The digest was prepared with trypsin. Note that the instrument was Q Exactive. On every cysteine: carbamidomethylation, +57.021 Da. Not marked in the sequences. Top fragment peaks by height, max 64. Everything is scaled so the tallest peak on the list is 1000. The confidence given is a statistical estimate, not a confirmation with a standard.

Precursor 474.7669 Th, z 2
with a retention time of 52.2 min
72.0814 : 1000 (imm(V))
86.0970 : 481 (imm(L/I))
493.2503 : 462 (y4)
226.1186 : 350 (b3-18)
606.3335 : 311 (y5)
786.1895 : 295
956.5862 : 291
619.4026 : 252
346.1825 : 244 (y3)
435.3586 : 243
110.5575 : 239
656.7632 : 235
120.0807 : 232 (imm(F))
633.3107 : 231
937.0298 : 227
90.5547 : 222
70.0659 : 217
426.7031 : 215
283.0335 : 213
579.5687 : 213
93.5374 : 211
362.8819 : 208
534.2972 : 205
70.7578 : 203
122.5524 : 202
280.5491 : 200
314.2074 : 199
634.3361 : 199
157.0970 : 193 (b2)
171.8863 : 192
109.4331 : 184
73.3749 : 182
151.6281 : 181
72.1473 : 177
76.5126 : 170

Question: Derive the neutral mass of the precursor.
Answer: From (m/z − 1.00728) × 2 we get 947.519 Da.

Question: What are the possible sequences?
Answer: VGSVIFGNR
P(correct): 99%

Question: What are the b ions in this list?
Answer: b2.

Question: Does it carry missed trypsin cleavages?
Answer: The peptide contains none.